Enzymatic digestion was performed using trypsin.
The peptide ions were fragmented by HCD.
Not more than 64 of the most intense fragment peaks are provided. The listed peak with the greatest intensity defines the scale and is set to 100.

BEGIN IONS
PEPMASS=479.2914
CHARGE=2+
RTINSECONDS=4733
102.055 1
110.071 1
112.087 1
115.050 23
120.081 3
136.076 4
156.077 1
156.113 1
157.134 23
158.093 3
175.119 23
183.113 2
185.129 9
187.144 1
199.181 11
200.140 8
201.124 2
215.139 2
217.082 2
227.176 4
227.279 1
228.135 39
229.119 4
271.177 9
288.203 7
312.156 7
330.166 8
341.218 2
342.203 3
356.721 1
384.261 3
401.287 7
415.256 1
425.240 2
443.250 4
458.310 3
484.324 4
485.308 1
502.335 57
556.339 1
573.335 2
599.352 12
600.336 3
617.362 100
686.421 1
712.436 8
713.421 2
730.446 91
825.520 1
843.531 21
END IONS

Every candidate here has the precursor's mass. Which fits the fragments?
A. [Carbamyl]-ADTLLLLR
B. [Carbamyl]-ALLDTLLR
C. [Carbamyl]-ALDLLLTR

B, [Carbamyl]-ALLDTLLR.

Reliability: 0.90
Matched peaks:
mz,ion
112.087,immonium R-NH3
115.050,b1
158.093,y1-NH3
175.119,y1
187.144,internal TL-CO
199.181,internal LL-CO
200.140,a2
201.124,internal LD-CO
215.139,internal TL
217.082,internal DT
227.176,internal LL
228.135,b2
229.119,internal LD
271.177,y2-NH3
288.203,y2
312.156,internal LDT-H2O
330.166,internal LDT
341.218,b3
342.203,internal LLD
356.721,y6-H2O^2
384.261,y3-NH3
401.287,y3
443.250,internal LLDT
484.324,y4-H2O
485.308,y4-NH3
502.335,y4
599.352,y5-H2O
600.336,y5-NH3
617.362,y5
712.436,y6-H2O
713.421,y6-NH3
730.446,y6
825.520,y7-H2O
843.531,y7